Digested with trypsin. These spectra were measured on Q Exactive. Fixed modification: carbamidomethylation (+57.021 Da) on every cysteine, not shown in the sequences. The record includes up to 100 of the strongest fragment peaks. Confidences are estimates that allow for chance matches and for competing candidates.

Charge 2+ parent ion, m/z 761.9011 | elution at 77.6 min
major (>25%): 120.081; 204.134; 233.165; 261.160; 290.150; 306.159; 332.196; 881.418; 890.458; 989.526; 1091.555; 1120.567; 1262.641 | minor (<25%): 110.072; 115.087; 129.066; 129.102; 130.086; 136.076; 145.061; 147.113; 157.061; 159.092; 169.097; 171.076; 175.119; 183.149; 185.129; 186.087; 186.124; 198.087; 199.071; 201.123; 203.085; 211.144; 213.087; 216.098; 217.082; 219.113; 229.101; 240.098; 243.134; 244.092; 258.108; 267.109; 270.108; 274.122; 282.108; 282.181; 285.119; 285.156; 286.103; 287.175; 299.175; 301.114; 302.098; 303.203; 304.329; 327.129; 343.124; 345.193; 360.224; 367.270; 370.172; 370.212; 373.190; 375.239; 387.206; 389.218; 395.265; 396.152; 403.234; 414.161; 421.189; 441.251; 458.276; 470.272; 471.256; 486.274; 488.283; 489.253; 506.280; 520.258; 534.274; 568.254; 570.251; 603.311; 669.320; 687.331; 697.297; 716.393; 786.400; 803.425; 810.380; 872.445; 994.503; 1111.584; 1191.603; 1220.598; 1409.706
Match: IFAAMVSSLDQGVGK (99%)
Elemental formula: C67H111N17O21S
Mass error: +1.0 ppm
Explained intensity: 59%
Backbone bonds with an ion: 14 of 14
Neutral mass: 1521.788 Da
Residues whose order the peaks leave open: none
Annotation: {"a2": 233.165, "b2": 261.160, "y9": 890.458, "imm(F)": 120.081, "b3": 332.196, "y10": 989.526, "internal-FAA": 290.150, "y2": 204.134, "y13": 1262.641, "y11": 1120.567, "y4": 360.224, "y5": 488.283, "b4": 403.234, "y12": 1191.603, "y8": 803.425, "internal-AAM": 274.122, "internal-FAAM": 421.189, "y1-H2O": 129.102, "y5-NH3": 471.256, "internal-FA": 219.113, "y6": 603.311, "y7": 716.393, "internal-DQ-CO": 216.098, "y1": 147.113, "y3": 303.203, "internal-AAMV": 373.190, "internal-AM": 203.085, "b5": 534.274, "y2-H2O": 186.124, "b12": 1220.598, "y8-NH3": 786.400, "a4": 375.239, "a5": 506.280, "y9-H2O": 872.445, "y1-NH3": 130.086, "internal-DQ": 244.092, "internal-DQG": 301.114, "internal-QG": 186.087, "internal-QGV": 285.156, "y14": 1409.706, "internal-SL": 201.123}